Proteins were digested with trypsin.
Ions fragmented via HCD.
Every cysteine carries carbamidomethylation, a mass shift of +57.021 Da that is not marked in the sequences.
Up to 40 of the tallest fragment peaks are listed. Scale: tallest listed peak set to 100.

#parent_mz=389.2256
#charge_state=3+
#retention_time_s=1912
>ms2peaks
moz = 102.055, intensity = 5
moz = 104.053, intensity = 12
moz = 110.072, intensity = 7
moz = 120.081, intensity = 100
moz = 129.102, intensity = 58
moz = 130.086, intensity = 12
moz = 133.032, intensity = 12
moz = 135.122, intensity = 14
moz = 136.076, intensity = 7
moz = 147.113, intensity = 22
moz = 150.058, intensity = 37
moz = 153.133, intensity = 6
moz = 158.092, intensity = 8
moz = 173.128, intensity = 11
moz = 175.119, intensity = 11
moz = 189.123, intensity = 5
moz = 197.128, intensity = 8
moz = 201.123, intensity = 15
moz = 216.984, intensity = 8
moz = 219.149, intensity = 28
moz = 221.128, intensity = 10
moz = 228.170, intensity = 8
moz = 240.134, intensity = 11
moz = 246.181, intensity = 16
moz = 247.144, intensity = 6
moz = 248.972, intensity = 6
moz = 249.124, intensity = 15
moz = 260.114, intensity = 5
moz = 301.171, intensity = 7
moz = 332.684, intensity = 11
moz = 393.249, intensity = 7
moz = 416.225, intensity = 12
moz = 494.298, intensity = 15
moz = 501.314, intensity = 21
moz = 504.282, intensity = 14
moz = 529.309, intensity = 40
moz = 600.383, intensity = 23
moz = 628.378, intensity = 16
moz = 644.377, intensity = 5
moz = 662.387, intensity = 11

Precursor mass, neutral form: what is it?
1164.655 Da. Working: subtract the proton mass 1.00728 from the m/z, then multiply by 3.

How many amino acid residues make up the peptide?
Residues: 10.

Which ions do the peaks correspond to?
y1 (147.113); y2 (246.181); y3 (393.249); y3²⁺ (197.128); y4 (494.298); y6 (662.387); b2 (247.144); b4 (504.282); b5²⁺ (301.171); y1-H2O (129.102); y1-NH3 (130.086); y2-H2O (228.170); y6-H2O (644.377); a2 (219.149); Imm-E (102.055); Imm-F (120.081)

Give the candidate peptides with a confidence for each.
FVKEPATFVK
Assignment confidence: 99%

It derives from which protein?
Titin (Ttn, A2ASS6), residues 6869 to 6878.

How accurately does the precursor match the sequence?
m/z calculated: 389.2254. Resulting error: +0.6 ppm.